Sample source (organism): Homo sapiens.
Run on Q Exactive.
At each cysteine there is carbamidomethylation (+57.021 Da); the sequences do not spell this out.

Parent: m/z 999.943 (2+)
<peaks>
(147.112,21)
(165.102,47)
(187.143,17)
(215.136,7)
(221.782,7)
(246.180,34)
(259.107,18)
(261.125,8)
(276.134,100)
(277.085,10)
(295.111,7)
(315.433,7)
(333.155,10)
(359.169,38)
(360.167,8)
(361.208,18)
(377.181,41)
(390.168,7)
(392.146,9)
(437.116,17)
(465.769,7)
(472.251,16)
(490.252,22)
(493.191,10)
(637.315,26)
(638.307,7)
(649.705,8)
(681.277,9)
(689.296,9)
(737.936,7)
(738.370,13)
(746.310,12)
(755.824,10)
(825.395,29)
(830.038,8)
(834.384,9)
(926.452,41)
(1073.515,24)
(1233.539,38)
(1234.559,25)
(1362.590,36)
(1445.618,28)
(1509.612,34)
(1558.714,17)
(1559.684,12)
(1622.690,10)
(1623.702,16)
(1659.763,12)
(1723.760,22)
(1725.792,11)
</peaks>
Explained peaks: y1+ +K = 147.112 | y2+ +V = 246.180 | y3+ +D = 361.208 | y6+ +TFE = 738.370 | y7+ +S = 825.395 | y8+ +T = 926.452 | y9+ +F = 1073.515 | y10+ +C = 1233.539 | y13+ +LM(+15.99)E = 1622.690 | y14+ +T = 1723.760 | b2+ +FQ = 276.134 | b3+ +T = 377.181 | b4+ +L = 490.252 | b5+ +M(+15.99) = 637.315 | b11+ = 1362.590 | b12+ +F = 1509.612 | y12-CH4SO+ = 1445.618 | y12-H2O++ = 746.310 | y13-CH4SO+ = 1558.714 | y14-CH4SO+ = 1659.763 | b2-NH3+ = 259.107 | b3-H2O+ = 359.169 | b4-H2O+ = 472.251 | internal TL-CO = 187.143 | internal TL = 215.136 | internal LM(+15.99) = 261.125 | internal M(+15.99)E = 277.085 | internal LM(+15.99)E = 390.168 | internal FED = 392.146 | internal M(+15.99)EC = 437.116 | internal TFED = 493.191 | b3-H2O+ M+1 = 360.167 | y10+ M+1 = 1234.559 | y13+ M+1 = 1623.702
Rank 1: FQTLM(+15.99)ECFTSTFEDVK, confident, 99%
Elemental formula: C88H131N19O30S2
Protein: tRNA (32-2'-O)-methyltransferase regulator THADA (THADA, Q6YHU6)
Species: Homo sapiens
Observed mass: 1997.871 Da